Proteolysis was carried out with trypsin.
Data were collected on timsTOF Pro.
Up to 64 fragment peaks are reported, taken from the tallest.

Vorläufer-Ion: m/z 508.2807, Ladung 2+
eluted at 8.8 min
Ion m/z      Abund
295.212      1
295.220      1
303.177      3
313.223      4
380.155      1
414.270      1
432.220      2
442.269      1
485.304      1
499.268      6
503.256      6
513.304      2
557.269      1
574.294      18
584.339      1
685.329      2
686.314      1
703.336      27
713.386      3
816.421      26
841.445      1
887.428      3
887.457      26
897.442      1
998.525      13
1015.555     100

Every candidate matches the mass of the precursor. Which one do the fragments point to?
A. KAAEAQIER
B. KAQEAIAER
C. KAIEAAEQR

C

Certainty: 99%
Peaks accounted for: [(295.212, "b(3)-H2O"), (303.177, "y(2)"), (313.223, "b(3)"), (414.270, "a(4)"), (432.220, "y(3)"), (442.269, "b(4)"), (503.256, "y(4)"), (513.304, "b(5)"), (557.269, "y(5)-NH3"), (574.294, "y(5)"), (584.339, "b(6)"), (685.329, "y(6)-H2O"), (686.314, "y(6)-NH3"), (703.336, "y(6)"), (713.386, "b(7)"), (816.421, "y(7)"), (841.445, "b(8)"), (887.457, "y(8)"), (1015.555, "p")]